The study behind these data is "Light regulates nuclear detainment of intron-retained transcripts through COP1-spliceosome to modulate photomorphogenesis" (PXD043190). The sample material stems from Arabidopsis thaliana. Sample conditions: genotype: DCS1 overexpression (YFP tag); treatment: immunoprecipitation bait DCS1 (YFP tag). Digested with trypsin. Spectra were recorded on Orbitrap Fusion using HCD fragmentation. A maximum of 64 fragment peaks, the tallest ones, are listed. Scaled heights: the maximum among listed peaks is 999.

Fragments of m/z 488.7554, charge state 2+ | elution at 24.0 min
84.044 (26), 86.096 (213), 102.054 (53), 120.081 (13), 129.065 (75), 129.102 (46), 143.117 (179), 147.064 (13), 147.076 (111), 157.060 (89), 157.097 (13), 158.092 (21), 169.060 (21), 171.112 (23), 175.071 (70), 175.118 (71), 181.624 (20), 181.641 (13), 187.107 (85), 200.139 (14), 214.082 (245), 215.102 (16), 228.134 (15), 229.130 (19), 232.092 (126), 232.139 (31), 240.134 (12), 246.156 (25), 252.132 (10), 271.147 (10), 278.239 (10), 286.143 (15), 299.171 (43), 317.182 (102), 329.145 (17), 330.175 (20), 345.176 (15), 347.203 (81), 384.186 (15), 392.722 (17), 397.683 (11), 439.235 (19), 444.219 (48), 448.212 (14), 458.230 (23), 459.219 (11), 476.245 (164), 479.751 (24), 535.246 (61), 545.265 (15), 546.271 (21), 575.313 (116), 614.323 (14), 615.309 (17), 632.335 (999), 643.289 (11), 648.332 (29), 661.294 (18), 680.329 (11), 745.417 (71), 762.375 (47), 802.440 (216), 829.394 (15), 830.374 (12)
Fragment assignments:
ion	m/z
y1	175.118
y2	246.156
y3	347.203
y4	476.245
y5	575.313
y6	632.335
y7	745.417
y8	802.440
b2	175.071
b3	232.092
b4	345.176
y1-NH3	158.092
y2-NH3	229.130
y3-NH3	330.175
y4-NH3	459.219
y6-H2O	614.323
y6-NH3	615.309
y8-H2O^2	392.722
b2-H2O	157.060
b3-H2O	214.082
b5-H2O	384.186
a2	147.076
a4	317.182
parent-H2O^2	479.751
internal GV-CO	129.102
internal GI-CO	143.117
internal GV	157.097
internal GI	171.112
internal GIG	228.134
immonium E-H2O	84.044
immonium L/I	86.096
immonium E	102.054
Top candidate: SSGIGVETAR
Estimated confidence: 99%
Modified residues: none
Theoretical neutral mass: 975.4985 Da
Precursor mass error: -2.3 ppm
Explained intensity: 81%
Backbone bonds with an ion: 8 of 9
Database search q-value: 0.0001
Measured neutral mass: 975.496 Da
Peptide ends: one end was not made by the enzyme
Order not fixed by the main ion series: none